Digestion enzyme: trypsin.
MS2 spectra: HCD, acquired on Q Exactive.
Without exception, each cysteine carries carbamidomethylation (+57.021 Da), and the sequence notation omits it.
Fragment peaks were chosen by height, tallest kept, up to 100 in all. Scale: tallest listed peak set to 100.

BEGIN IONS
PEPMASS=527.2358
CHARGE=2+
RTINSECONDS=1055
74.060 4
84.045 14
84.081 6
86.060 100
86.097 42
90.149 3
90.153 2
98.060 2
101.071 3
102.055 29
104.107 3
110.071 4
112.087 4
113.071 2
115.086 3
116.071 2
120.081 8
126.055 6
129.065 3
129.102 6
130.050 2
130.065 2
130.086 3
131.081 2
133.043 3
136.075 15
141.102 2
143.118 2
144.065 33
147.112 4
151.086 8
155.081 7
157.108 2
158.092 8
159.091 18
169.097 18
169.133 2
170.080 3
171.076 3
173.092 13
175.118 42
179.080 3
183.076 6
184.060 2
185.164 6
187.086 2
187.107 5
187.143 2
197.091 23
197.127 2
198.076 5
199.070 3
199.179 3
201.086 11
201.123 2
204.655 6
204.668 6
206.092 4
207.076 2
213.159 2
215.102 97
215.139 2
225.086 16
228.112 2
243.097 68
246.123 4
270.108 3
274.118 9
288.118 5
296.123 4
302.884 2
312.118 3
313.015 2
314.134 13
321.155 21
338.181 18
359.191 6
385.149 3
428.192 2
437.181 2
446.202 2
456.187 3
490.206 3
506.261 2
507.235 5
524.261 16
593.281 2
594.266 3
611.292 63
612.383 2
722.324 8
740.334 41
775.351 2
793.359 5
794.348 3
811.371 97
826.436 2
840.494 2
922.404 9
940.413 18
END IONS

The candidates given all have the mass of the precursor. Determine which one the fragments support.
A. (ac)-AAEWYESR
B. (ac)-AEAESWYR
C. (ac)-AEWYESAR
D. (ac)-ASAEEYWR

Answer: B

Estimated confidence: fairly high, 85%
Annotated peaks:
- imm. E-H2O, 84.045
- a_1, 86.060
- imm. E, 102.055
- imm. R-NH3, 112.087
- imm. Y, 136.075
- y_1-H2O, 157.108
- y_1-NH3, 158.092
- imm. W, 159.091
- internal-EA-CO, 173.092
- y_1, 175.118
- internal-EA-H2O, 183.076
- internal-EA, 201.086
- a_2, 215.102
- b_2-H2O, 225.086
- b_2, 243.097
- internal-SW-CO, 246.123
- internal-AES-H2O, 270.108
- internal-SW, 274.118
- internal-AES, 288.118
- b_3-H2O, 296.123
- b_3, 314.134
- y_2-NH3, 321.155
- y_2, 338.181
- internal-SWY, 437.181
- y_3-NH3, 507.235
- y_3, 524.261
- y_4-H2O, 593.281
- y_4-NH3, 594.266
- y_4, 611.292
- y_5-H2O, 722.324
- y_5, 740.334
- y_6-H2O, 793.359
- y_6-NH3, 794.348
- y_6, 811.371
- y_7-H2O, 922.404
- y_7, 940.413